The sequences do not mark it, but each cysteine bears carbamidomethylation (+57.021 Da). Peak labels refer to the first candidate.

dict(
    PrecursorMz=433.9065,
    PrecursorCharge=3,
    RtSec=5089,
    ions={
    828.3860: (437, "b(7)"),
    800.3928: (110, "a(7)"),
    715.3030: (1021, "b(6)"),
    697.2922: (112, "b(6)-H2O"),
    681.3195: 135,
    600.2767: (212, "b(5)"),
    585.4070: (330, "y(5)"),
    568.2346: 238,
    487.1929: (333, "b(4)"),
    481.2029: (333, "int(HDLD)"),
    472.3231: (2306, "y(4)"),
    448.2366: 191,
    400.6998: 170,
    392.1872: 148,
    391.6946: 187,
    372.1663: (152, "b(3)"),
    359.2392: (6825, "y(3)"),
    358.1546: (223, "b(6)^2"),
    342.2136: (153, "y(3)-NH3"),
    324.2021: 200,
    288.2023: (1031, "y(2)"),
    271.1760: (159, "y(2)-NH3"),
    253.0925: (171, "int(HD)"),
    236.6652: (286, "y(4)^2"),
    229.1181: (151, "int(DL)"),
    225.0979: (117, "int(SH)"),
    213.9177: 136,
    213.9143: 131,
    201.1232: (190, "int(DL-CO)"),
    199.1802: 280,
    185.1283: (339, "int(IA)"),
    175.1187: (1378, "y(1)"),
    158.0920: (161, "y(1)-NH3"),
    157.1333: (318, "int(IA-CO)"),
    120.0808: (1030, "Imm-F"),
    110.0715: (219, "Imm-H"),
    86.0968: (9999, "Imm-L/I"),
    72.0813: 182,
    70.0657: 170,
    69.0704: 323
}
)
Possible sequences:
* FSHDLDLIALR [confident]
Modified residues: none
Intensity explained: 92%
Cleavages seen: 8 of 10
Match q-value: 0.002
From protein: Glucose-methanol-choline oxidoreductase (CNAG_05258, J9VS38)
Protein positions: 458-468
Measured neutral mass: 1298.698 Da
Termini: one end was not made by the enzyme
Residues the ladder does not order: F1-H3

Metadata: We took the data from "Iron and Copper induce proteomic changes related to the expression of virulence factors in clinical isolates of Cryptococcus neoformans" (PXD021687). The sample comes from Cryptococcus neoformans VNI. Conditions of this sample: strain: clinical isolate 2807 (VNI); material: cytoplasmic protein extract of yeast cells; medium: minimal medium. enzyme=trypsin. Data were collected on Q Exactive HF.